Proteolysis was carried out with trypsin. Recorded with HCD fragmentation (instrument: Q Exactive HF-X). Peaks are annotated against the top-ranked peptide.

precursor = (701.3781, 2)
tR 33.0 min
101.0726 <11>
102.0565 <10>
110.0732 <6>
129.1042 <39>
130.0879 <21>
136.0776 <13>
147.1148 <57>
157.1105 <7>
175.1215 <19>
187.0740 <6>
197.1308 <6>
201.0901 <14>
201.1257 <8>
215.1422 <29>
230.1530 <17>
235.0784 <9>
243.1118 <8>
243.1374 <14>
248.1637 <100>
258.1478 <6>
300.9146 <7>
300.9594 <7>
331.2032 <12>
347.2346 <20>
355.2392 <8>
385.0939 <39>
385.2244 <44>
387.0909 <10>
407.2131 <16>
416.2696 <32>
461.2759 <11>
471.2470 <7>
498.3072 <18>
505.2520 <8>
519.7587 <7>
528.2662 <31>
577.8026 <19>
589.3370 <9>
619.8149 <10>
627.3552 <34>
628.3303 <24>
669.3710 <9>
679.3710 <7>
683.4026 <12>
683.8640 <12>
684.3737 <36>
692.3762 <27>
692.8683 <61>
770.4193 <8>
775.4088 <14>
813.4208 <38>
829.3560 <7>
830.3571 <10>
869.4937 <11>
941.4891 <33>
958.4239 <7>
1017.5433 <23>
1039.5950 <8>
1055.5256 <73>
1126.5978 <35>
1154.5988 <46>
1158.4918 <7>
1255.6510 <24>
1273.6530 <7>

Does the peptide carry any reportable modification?
Nope.

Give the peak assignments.
147.1148,y1
248.1637,y2
347.2346,y3
461.2759,y4
589.3370,y5
775.4088,y7
1017.5433,y9
385.2244,b3
498.3072,b4
627.3552,b5
684.3737,b6
813.4208,b7
407.2131,b7^2
941.4891,b8
471.2470,b8^2
1055.5256,b9
528.2662,b9^2
1154.5988,b10
577.8026,b10^2
1255.6510,b11
628.3303,b11^2
129.1042,y1-H2O
130.0879,y1-NH3
230.1530,y2-H2O
519.7587,b9-NH3^2
619.8149,b11-NH3^2
1126.5978,a10
692.3762,prec-H2O^2
692.8683,prec-NH3^2
187.0740,int(EG)
201.1257,int(VT)
215.1422,int(IE-CO)
243.1118,int(QN)
243.1374,int(IE)
101.0726,imm(Q)
102.0565,imm(E)

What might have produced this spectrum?
RIDIEGEQNVTK, 99%